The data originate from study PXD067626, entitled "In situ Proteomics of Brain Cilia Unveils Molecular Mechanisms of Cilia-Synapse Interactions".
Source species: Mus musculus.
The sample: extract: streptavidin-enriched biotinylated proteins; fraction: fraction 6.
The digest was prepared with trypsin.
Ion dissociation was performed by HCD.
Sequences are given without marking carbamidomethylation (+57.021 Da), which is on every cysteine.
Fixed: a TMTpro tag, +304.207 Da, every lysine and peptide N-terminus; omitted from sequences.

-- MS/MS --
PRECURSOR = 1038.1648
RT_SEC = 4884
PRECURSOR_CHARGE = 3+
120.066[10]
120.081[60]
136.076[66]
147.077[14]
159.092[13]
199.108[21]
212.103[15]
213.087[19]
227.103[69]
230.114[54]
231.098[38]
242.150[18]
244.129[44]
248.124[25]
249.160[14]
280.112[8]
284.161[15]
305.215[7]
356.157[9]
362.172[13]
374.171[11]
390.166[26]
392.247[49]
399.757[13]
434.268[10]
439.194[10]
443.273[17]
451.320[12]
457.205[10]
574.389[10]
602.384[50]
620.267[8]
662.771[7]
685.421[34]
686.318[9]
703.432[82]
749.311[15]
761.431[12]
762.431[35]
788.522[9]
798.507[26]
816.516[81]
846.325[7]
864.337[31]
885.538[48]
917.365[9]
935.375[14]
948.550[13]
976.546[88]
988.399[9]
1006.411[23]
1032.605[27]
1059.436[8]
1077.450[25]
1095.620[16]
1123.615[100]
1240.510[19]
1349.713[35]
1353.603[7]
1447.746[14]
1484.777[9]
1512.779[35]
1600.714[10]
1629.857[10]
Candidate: SPLTICFPEYPGSNTYEDAAAYIQT
Est. probability: 90%
Monoisotopic mass: 3111.4708 Da | Error: +0.6 ppm | Matched intensity: 66% | Bond coverage: 10 of 24 | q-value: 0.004 | From protein: Guanine nucleotide-binding protein G(o) subunit alpha (Gnao1, P18872) | Location: 282-306 | Cleavage: one end was not made by the enzyme | Residues the ladder does not order: P2-L3, P8-E9, P11-I23
Fragment matches: 120.066 [y1 +T] | 248.124 [y2 +Q] | 1600.714 [y15] | 392.247 [b1 +S] | 602.384 [b3 +PL] | 703.432 [b4 +T] | 816.516 [b5 +I] | 976.546 [b6 +C] | 1123.615 [b7 +F] | 1349.713 [b9 +PE] | 1512.779 [b10 +Y] | 230.114 [y2-H2O] | 231.098 [y2-NH3] | 685.421 [b4-H2O] | 798.507 [b5-H2O] | 574.389 [a3] | 788.522 [a5] | 948.550 [a6] | 1095.620 [a7] | 1484.777 [a10] | 199.108 [internal-PE-CO] | 227.103 [internal-PE] | 242.150 [internal-IQ] | 356.157 [internal-PGSN] | 374.171 [internal-FPE] | 390.166 [internal-PEY] | 457.205 [internal-PGSNT] | 620.267 [internal-PGSNTY] | 120.081 [Imm-F] | 136.076 [Imm-Y] | 305.215 [cleaved tag]